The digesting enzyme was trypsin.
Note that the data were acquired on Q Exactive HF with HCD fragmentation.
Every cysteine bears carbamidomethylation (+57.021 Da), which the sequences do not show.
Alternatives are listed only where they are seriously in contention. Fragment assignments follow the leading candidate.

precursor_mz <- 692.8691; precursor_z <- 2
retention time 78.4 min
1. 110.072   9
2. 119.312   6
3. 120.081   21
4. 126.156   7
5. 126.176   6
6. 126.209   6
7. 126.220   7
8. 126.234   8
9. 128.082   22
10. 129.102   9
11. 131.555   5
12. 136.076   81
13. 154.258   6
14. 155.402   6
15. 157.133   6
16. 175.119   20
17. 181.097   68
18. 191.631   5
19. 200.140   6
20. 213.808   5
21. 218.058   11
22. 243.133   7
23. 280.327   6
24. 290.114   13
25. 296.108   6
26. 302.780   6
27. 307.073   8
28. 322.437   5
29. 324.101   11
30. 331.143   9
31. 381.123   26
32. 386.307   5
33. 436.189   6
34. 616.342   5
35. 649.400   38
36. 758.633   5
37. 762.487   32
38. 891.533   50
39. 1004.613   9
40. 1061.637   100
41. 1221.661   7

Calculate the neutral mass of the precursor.
A neutral mass of 1383.724 Da follows from (m/z − 1.00728) × 2.

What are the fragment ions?
175.119  y1 +R
649.400  y5
762.487  y6 +L
891.533  y7 +E
1004.613  y8 +L
1061.637  y9 +G
1221.661  y10 +C
324.101  b2 +YC
381.123  b3 +G
296.108  a2
218.058  int. CG
243.133  int. LE
331.143  int. CGL
120.081  immonium F
136.076  immonium Y

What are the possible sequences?
YCGLELFTLLR
Chance of being right: 0.99
Other possibilities: none found

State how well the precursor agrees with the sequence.
+1.1 ppm, based on a calculated m/z of 692.8683.

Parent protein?
FI17817p1 (Tango5, Q9W2S1), residues 151 to 161 (other genes whose proteins hold it: 1).

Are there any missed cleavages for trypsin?
Missed cleavages: none.

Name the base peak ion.
m/z 1061.637 is labelled y9, which refers to the last 9 residues (GLELFTLLR), charge 1+.